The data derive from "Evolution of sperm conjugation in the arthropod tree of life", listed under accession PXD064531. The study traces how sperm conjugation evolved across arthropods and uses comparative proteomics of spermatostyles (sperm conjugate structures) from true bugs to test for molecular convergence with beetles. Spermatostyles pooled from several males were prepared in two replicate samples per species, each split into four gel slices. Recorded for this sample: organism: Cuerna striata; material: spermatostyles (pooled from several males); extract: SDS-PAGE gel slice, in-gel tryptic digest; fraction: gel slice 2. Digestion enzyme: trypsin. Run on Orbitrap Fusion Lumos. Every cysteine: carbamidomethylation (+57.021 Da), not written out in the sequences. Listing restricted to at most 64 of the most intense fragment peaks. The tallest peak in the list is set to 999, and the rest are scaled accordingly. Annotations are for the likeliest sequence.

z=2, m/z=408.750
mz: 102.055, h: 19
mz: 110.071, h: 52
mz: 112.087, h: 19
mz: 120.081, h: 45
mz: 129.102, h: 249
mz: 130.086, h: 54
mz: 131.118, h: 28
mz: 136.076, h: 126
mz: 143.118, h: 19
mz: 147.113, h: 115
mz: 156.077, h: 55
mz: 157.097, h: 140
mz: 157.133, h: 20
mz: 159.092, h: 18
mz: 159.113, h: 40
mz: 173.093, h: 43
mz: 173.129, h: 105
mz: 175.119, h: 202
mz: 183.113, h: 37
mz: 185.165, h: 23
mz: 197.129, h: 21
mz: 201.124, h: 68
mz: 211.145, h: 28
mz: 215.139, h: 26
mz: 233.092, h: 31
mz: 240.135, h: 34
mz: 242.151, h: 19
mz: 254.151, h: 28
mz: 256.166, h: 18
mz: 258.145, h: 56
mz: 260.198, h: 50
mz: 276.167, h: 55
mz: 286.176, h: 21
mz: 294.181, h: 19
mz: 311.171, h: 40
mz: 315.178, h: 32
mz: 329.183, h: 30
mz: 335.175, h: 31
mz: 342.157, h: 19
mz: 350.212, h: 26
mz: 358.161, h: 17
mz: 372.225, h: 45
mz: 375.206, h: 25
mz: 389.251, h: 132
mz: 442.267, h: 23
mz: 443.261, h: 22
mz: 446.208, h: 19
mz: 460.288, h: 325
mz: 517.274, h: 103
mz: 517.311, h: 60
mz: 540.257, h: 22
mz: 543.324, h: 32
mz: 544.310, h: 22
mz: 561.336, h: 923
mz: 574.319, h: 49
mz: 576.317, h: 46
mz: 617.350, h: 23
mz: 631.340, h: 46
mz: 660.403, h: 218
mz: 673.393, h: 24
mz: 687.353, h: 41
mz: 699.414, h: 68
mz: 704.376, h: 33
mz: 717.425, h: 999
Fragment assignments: 175.119 is y1 +R, 276.167 is y2 +T, 389.251 is y3 +L, 460.288 is y4 +A, 561.336 is y5 +T, 660.403 is y6 +V, 717.425 is y7 +G, 157.097 is b2 +VG, 256.166 is b3 +V, 372.225 is y3-NH3, 443.261 is y4-NH3, 543.324 is y5-H2O, 544.310 is y5-NH3, 699.414 is y7-H2O, 350.212 is y7-H2O²⁺, 129.102 is a2, 173.093 is int(TA), 173.129 is int(VT-CO), 183.113 is int(VT-H2O), 197.129 is int(LT-H2O), 201.124 is int(VT), 215.139 is int(LT), 240.135 is int(GVT-H2O), 258.145 is int(GVT), 286.176 is int(TAL), 329.183 is int(GVTA), 112.087 is immonium R-NH3
Possible sequences:
1. VGVTALTR, probability 99%
Calculated mass: 815.4865 Da
Cleavages seen: 7 of 7
Protein: carbonyl reductase (NADPH) (g.25382, A0A1B6EX40)
Residues: 197-204
Precursor neutral mass: 815.485 Da
Order not fixed by the main ion series: none